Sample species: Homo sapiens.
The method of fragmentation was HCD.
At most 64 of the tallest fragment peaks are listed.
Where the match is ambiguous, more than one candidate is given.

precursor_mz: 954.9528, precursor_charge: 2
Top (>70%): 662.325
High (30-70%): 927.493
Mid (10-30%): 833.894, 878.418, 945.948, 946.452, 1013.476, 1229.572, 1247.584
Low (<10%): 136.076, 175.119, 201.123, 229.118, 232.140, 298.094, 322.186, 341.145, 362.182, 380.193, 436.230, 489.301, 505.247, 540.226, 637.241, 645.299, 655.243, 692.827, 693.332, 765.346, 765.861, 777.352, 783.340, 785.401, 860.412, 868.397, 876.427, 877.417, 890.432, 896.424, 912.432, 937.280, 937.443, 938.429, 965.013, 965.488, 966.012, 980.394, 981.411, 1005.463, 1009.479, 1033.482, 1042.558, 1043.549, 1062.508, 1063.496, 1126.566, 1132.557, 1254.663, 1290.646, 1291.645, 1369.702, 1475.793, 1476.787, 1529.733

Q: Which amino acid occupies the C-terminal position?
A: That is arginine (R).

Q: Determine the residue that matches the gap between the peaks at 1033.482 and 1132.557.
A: The peaks are 99.075 apart, matching valine (V) with residue mass 99.068.

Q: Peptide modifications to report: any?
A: Yes, specifically carbamidomethylation on C4.

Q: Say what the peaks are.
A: y1 at 175.119, int HC(+57.02) at 298.094, y2 at 322.186, int PEN at 341.145, b3-H2O at 362.182, b3 at 380.193, y3 at 436.230, b4 at 540.226, b5-H2O at 637.241, y5-NH3 at 645.299, b5 at 655.243, y5 at 662.325, b6-H2O at 765.346, y6 at 777.352, b6 at 783.340, y13(2+) at 833.894, y7 at 876.427, b7-H2O at 878.418, y14(2+) at 890.432, b7 at 896.424, precursor-H2O(2+) at 945.948, precursor-NH3(2+) at 946.452, y8 at 1013.476, b8 at 1033.482, y9 at 1126.566, b9 at 1132.557, b10-H2O at 1229.572, b10 at 1247.584, y10 at 1254.663, y11 at 1369.702, y12 at 1529.733

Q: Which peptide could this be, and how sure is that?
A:
1. ELHC(+57.02)DKLHVDPENFR | confident

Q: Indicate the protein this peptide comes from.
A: Hemoglobin subunit delta (HBD, P02042), residues 91 to 105 (other genes whose proteins hold it: 1).

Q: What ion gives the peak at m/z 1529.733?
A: m/z 1529.733, ion y12, the last 12 residues (CDKLHVDPENFR), charge 1+.